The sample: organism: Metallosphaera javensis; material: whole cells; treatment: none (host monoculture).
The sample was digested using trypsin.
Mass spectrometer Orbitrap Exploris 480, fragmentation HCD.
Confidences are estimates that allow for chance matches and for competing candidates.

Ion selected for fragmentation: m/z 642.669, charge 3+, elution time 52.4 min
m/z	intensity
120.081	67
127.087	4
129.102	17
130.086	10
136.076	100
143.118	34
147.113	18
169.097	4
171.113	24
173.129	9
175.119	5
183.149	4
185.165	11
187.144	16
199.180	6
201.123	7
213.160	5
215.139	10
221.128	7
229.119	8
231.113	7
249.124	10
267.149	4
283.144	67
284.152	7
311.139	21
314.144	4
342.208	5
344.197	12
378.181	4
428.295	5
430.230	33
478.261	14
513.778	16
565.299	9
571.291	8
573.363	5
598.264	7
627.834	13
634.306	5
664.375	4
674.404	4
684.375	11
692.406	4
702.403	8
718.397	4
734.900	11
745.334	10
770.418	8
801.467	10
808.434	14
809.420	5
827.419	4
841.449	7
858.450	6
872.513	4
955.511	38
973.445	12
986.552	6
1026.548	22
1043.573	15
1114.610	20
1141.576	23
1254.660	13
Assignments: 136.076 -> Imm-Y | 120.081 -> Imm-F | 283.144 -> a2+ | 955.511 -> y8+ | 1141.576 -> y10+ | 1026.548 -> y9+ | 311.139 -> b2+ | 147.113 -> y1+ | 129.102 -> y1-H2O+ | 187.144 -> internal TI-CO | 513.778 -> y9++ | 478.261 -> y8++ | 808.434 -> y14++ | 1254.660 -> y11+ | 627.834 -> y11++ | 734.900 -> y13++ | 684.375 -> y12++ | 130.086 -> y1-NH3+ | 249.124 -> internal FT | 215.139 -> internal TI | 229.119 -> internal ID | 571.291 -> y10++ | 201.123 -> internal ID-CO | 221.128 -> internal FT-CO | 231.113 -> internal FT-H2O | 169.097 -> internal AP | 664.375 -> y5+
What it could be:
* YFFTIIDAPGHRDFVK	high, 99%
Modifications: none
Molecular formula: C93H132N22O23
Share of listed intensity explained: 63%
Backbone bonds with an ion: 9 of 15
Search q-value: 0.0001
Looks chimeric with: AVAGGGAVEIEIAK/2 at m/z 642.86, with 171.113 -> b2+ | 573.363 -> y5+ | 702.403 -> y6+ | 801.467 -> y7+ | 872.513 -> y8+ | 986.552 -> y10+ | 1043.573 -> y11+ | 1114.610 -> y12+